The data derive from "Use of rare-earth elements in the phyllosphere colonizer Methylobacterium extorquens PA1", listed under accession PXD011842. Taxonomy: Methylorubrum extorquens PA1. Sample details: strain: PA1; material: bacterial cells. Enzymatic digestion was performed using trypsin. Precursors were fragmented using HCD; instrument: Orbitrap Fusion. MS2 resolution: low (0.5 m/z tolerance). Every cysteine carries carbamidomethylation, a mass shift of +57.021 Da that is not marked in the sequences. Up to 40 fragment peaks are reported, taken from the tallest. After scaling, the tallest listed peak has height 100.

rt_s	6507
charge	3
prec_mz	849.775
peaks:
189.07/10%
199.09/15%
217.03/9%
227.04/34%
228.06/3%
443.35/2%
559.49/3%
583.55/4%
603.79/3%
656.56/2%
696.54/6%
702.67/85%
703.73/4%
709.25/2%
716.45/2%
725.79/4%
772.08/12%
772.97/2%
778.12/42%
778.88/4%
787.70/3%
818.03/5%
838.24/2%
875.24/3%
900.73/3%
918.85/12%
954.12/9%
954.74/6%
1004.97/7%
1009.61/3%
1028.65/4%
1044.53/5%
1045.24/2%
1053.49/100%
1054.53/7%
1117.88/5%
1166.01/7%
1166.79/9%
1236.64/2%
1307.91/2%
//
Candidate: SEPEPTASDAIAAAAHQIVEALSLR - firm
Matched intensity: 75%
Bond coverage: 14 of 24
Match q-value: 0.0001
Protein: Pyruvate kinase (pyk, A0A1S1P7P5)
Protein positions: 347-371
Precursor neutral mass: 2546.303 Da
Order not shown by the fragments: S1-E2, P5-T6, D9-I11, V19-E20, A21-R25
Labelled peaks:
189.07 → a2+
199.09 → b2-H2O+
217.03 → b2+
443.35 → b4+
559.49 → y5+
583.55 → y10++
702.67 → y21+++
716.45 → y14-H2O++
725.79 → y14++
772.08 → y23-H2O+++
778.12 → y23+++
787.70 → y7+
875.24 → y17++
900.73 → y8+
918.85 → y18++
954.12 → y19++
1028.65 → y9+
1053.49 → y21++
1117.88 → y22++
1236.64 → y11+
1307.91 → y12+